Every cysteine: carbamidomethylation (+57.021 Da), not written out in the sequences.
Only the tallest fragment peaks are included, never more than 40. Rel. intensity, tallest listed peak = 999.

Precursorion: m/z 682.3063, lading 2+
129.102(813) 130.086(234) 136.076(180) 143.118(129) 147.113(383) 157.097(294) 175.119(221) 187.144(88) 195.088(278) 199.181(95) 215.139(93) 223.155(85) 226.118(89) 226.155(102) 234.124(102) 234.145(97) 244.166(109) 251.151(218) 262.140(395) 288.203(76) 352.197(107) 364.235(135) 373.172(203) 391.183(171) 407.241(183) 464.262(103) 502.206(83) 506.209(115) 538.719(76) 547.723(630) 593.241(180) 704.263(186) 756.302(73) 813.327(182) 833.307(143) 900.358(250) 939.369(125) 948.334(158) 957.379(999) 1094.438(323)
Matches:
1. (+43.01)-IIHGSGYSDEDK (prob. 90%)
Formula: C57H86N16O23; Calculated mass: 1362.6052 Da; Mass error: -5.2 ppm; Matched intensity: 76%; Bond coverage: 11 of 11; Protein match: Guanine nucleotide-binding protein G(q) subunit alpha (GNAQ, P50148); Location: 61-72
Peaks accounted for:
129.102(813)(a1) 130.086(234)(y1-NH3) 136.076(180)(imm. Y) 143.118(129)(n/a) 147.113(383)(y1) 157.097(294)(b1) 175.119(221)(n/a) 187.144(88)(n/a) 195.088(278)(int HG) 199.181(95)(n/a) 215.139(93)(n/a) 223.155(85)(int IH-CO) 226.118(89)(n/a) 226.155(102)(n/a) 234.124(102)(n/a) 234.145(97)(n/a) 244.166(109)(n/a) 251.151(218)(int IH) 262.140(395)(y2) 288.203(76)(n/a) 352.197(107)(n/a) 364.235(135)(n/a) 373.172(203)(y3-H2O) 391.183(171)(y3) 407.241(183)(b3) 464.262(103)(b4) 502.206(83)(n/a) 506.209(115)(y4) 538.719(76)(y10-H2O++) 547.723(630)(y10++) 593.241(180)(y5) 704.263(186)(n/a) 756.302(73)(y6) 813.327(182)(y7) 833.307(143)(n/a) 900.358(250)(y8) 939.369(125)(y9-H2O) 948.334(158)(n/a) 957.379(999)(y9) 1094.438(323)(y10)

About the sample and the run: This one is from Homo sapiens. Recorded for this sample: clinical group: histologically normal; time: fetal; material: brain; extract: basic reversed-phase peptide fractionation; method: basic reversed-phase fractionation, LTQ Orbitrap Elite; fraction: 12. Digested with trypsin. Fragmentation mode: HCD.